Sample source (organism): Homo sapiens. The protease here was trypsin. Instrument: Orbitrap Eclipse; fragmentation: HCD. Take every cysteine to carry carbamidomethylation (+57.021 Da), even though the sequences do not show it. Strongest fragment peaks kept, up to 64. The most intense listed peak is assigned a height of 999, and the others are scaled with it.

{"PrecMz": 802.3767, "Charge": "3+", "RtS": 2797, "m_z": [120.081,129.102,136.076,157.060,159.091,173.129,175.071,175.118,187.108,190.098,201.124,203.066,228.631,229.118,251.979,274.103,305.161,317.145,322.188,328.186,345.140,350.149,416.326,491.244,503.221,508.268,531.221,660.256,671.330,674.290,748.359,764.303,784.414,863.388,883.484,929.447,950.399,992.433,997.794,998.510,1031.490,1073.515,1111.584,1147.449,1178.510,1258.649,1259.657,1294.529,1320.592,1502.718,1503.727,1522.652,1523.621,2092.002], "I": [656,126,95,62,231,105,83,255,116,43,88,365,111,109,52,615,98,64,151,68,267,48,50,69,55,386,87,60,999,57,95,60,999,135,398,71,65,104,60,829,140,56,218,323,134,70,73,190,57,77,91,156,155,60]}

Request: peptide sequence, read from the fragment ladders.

In neutral form, the 3+ precursor at m/z 802.3767 has a mass of 2404.108 Da.

With water plus a proton (19.018) as the starting point, the y ladder from the C-terminus reads:
y1 175.118: +156.100 = R
y2 322.188: +147.070 = F
y3 508.268: +186.080 = W
y4 671.330: +163.062 = Y
y5 784.414: +113.084 = L/I
y6 883.484: +99.070 = V
y7 998.510: +115.026 = D
y8 1111.584: +113.074 = L/I
y9 1258.649: +147.065 = F
y11 1502.718: +244.069 = maybe D + E, or M(+15.99) + P; order not shown
What remains between the final y ion and the whole peptide (MH+)? 902.40 = a gap (residues unknown)

b ladder as read from the N-terminus, with a proton (1.007) as the base:
b2 203.066: +202.059 = maybe A + M, or D + S; order not shown
b3 274.103: +71.037 = A
b4 345.140: +71.037 = A
b5 531.221: +186.081 = W
b6 660.256: +129.035 = E
b? 1147.449: +487.193 = a gap (residues unknown)
b? 1294.529: +147.080 = F
b? 1522.652: +228.123 = maybe D + L/I, or E + V; order not shown

Between the cleavages of b 660.256 and y 1502.718, by the precursor mass: 243.15 = maybe R + S; order not shown

Together the steps give [202.059 Da]AAWE[243.15 Da][244.069 Da]FLDVLYWFR, with each open stretch written as its mass. Any L could be I.

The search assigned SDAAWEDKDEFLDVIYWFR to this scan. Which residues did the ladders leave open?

202.059 Da is SD, whose residues add up to 202.059.
243.15 Da is DK, whose residues add up to 243.122.
244.069 Da is DE, whose residues add up to 244.070.
Peptide mass: 2404.101 Da (calculated).

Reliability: 99%
Assignments: 120.08 immonium F, 136.08 immonium Y, 159.09 immonium W, 175.07 a2, 175.12 y1, 201.12 LD-CO internal, 203.07 b2, 229.12 LD internal, 274.10 b3, 305.16 y2-NH3, 317.15 a4, 322.19 y2, 328.19 LDV internal, 345.14 b4, 350.15 YW internal, 491.24 y3-NH3, 503.22 a5, 508.27 y3, 531.22 b5, 660.26 b6, 671.33 y4, 784.41 y5, 883.48 y6, 929.45 y14-NH3 2+, 998.51 y7, 1111.58 y8, 1147.45 b10, 1258.65 y9, 1259.66 y9 iso1, 1294.53 b11, 1502.72 y11, 1503.73 y11 iso1, 1522.65 b13